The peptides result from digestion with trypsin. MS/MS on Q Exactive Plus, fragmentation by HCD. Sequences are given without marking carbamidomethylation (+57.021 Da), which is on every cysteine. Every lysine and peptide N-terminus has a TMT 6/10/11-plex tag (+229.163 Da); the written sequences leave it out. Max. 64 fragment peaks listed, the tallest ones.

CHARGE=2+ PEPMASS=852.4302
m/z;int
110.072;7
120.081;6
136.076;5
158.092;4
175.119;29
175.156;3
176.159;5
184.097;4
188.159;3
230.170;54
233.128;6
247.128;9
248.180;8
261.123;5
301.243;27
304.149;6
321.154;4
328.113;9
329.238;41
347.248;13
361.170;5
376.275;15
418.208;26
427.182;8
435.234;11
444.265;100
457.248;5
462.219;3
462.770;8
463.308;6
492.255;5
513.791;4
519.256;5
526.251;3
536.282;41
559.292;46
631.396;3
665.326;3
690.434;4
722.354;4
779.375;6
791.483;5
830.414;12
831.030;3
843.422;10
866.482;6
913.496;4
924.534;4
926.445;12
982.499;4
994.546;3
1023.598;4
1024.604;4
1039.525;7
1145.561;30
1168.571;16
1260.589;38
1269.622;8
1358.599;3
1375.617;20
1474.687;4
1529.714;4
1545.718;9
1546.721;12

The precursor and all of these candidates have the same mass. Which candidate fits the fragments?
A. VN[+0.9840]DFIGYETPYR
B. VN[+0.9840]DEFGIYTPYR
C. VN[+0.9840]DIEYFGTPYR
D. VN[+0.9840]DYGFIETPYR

Candidate D. Count the b and y ions that match: 14 for A, 12 for B, 12 for C and 17 for D.

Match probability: 0.99
Fragment annotation: 120.081: imm F | 136.076: imm Y | 158.092: y1-NH3 | 175.119: y1 | 230.170: whole tag | 233.128: internal-PY-CO | 261.123: internal-PY | 301.243: a1 | 321.154: y2-NH3 | 329.238: b1 | 418.208: y3-NH3 | 435.234: y3 | 444.265: b2 | 519.256: y4-NH3 | 536.282: y4 | 559.292: b3 | 665.326: y5 | 722.354: b4 | 779.375: b5 | 843.422: prec-H2O(2+) | 926.445: b6 | 982.499: y8 | 1039.525: b7 | 1145.561: y9 | 1168.571: b8 | 1260.589: y10 | 1269.622: b9 | 1358.599: y11-NH3 | 1375.617: y11